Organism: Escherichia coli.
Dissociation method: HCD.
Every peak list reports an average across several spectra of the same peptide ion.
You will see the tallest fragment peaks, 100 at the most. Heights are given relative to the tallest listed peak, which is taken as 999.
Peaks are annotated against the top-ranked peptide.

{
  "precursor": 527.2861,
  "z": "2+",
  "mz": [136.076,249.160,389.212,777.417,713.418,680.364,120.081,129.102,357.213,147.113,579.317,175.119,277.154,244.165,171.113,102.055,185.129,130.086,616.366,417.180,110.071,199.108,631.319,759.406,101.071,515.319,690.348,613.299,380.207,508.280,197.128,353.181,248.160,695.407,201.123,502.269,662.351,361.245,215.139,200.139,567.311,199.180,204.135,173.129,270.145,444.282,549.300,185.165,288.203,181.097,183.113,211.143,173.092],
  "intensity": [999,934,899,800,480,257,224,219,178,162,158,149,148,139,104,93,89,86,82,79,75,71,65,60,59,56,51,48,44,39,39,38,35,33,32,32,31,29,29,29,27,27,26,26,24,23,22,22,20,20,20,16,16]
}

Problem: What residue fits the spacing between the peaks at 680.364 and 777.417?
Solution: Observed difference: 97.053. Matching residue: proline (P). Residue mass: 97.053.

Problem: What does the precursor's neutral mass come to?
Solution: M = (m/z − 1.00728) × 2 = 1052.558 Da.

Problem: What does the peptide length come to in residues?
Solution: It contains 9 residues.

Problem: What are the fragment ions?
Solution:
y1: 147.113
y2: 248.160
y3: 361.245
y4: 508.280
y5: 579.317
y6: 680.364
y7: 777.417
y7(2+): 389.212
b2: 277.154
y1-H2O: 129.102
y1-NH3: 130.086
y4-CH4SO: 444.282
y5-CH4SO: 515.319
y6-CH4SO: 616.366
y6-H2O: 662.351
y7-CH4SO: 713.418
y7-H2O: 759.406
y7-CH4SO(2+): 357.213
y7-H2O(2+): 380.207
a2: 249.160
internal PT-CO: 171.113
internal TA: 173.092
internal PT-H2O: 181.097
internal LT-H2O: 197.128
internal PT: 199.108
internal LP: 211.143
internal LT: 215.139
internal PTA: 270.145
internal PTAM[Oxidation]: 417.180
internal PTAM[Oxidation]LT: 631.319
imm. Y: 136.076

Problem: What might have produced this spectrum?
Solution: YLPTAM[Oxidation]LTK - confident

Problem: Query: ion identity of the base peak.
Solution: For m/z 136.076, the assignment is imm. Y: the immonium ion of tyrosine.